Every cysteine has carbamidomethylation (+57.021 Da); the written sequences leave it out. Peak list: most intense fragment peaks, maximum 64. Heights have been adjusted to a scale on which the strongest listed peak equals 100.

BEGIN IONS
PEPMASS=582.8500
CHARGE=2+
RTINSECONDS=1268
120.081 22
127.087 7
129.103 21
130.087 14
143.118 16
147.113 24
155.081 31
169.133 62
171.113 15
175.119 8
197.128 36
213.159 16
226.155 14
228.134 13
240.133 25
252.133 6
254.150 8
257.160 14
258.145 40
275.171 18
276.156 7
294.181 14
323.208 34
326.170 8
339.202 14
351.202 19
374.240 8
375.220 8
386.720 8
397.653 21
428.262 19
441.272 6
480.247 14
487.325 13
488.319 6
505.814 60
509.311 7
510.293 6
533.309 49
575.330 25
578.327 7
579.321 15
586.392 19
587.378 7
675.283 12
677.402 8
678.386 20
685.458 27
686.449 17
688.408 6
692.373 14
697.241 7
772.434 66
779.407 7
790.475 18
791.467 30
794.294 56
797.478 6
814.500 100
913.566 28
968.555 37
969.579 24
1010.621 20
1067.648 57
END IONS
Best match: PGPVQ[+0.9840]VVLVQK - fairly confident
Elemental formula: C54H93N13O15
Monoisotopic mass: 1163.6914 Da
Precursor mass error: -5.1 ppm
Source protein: Atlastin-3 (ATL3, Q6DD88)
Protein positions: 24-34
Protein's organism: Homo sapiens
Precursor neutral mass: 1163.685 Da
Order taken from the database: none
Assignments:
814.500 y7
169.133 int(PV-CO)
505.814 y9²⁺
1067.648 y10
258.145 y2-NH3
197.128 int(PV)
323.208 a4
155.081 b2
791.467 b8
913.566 y8
685.458 y6
147.113 y1
129.103 y1-H2O
1010.621 y9
678.386 b7
351.202 b4
586.392 y5
275.171 y2
213.159 int(VL)
579.321 b6
130.087 y1-NH3
257.160 y2-H2O
480.247 b5
228.134 int(VQ)
487.325 y4
326.170 int(PVQ[+0.9840])
254.150 int(GPV)
374.240 y3
127.087 a2
252.133 b3
797.478 y7-NH3
441.272 int(Q[+0.9840]VVL)

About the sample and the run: Taxonomy: Homo sapiens. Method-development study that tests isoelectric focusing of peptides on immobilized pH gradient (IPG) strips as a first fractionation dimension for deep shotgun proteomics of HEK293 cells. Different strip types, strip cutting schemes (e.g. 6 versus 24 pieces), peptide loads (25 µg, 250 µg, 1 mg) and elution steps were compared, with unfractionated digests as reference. Experimental condition: run type: fraction series; strain: HEK293; material: cells; fraction: 21. The digest was prepared with trypsin. Acquired with HCD fragmentation.